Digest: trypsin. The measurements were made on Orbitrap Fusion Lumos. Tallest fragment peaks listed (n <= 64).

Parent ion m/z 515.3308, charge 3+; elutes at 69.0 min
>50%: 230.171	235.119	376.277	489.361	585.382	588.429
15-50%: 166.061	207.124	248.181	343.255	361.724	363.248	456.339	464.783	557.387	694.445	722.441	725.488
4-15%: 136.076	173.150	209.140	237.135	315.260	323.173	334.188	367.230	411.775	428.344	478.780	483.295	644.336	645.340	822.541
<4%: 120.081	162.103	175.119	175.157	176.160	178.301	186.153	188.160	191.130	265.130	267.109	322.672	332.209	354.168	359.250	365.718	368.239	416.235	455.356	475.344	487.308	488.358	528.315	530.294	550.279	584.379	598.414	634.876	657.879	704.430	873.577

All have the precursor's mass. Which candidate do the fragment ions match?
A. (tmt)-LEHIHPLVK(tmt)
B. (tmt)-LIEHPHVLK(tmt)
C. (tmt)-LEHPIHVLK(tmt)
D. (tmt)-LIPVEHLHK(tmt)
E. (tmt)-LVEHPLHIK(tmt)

Selected: B, (tmt)-LIEHPHVLK(tmt).

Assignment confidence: 99%
Fragment ions:
ion	m/z
int. HP-CO	207.12
int. HV-CO	209.14
tag ion	230.17
int. HP	235.12
int. HV	237.14
int. EH	267.11
a1	315.26
int. PHV	334.19
b1	343.26
y1-NH3	359.25
b4++	361.72
y4++	363.25
y1	376.28
y5++	411.78
a2	428.34
b2	456.34
b6++	478.78
y2	489.36
b7++	528.32
a3	557.39
b3	585.38
y3	588.43
a4	694.45
b4-H2O	704.43
b4	722.44
y4	725.49
y5	822.54